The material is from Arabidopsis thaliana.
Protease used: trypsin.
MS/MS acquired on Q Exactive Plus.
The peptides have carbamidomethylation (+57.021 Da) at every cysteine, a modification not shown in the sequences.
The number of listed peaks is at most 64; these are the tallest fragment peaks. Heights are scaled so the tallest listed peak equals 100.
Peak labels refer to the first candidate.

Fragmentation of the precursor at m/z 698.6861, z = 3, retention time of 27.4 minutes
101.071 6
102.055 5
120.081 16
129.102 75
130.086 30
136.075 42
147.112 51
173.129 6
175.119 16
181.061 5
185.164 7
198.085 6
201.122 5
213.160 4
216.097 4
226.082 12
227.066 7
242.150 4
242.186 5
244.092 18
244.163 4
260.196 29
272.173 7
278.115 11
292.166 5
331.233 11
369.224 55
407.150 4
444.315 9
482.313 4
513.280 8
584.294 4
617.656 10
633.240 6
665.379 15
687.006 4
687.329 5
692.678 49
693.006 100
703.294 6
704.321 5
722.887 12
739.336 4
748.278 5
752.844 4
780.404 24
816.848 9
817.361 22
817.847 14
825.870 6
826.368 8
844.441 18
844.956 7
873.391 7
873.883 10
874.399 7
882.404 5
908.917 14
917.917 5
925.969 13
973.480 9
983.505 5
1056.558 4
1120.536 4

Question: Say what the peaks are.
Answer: {"y1+": 147.112, "y2+": 260.196, "y3+": 331.233, "y4+": 444.315, "y12++": 665.379, "y13++": 722.887, "y14++": 780.404, "y15++": 844.441, "y16++": 925.969, "y16+++": 617.656, "y17++": 983.505, "b2+": 244.092, "b3+": 407.150, "b14++": 825.870, "b15++": 882.404, "b16++": 917.917, "y1-H2O+": 129.102, "y1-NH3+": 130.086, "y2-H2O+": 242.186, "b2-H2O+": 226.082, "b2-NH3+": 227.066, "b5-NH3+": 633.240, "b6-NH3+": 748.278, "b12-NH3++": 703.294, "b13-NH3++": 752.844, "b14-H2O++": 816.848, "b14-NH3++": 817.361, "b15-H2O++": 873.391, "b15-NH3++": 873.883, "b16-H2O++": 908.917, "a1+": 101.071, "a2+": 216.097, "precursor-H2O+++": 692.678, "precursor-NH3+++": 693.006, "internal-YK": 292.166, "immonium E": 102.055, "immonium Y": 136.075, "b14++ iso1": 826.368}

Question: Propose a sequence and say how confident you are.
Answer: QDYKDDATREEAVELALK (99%)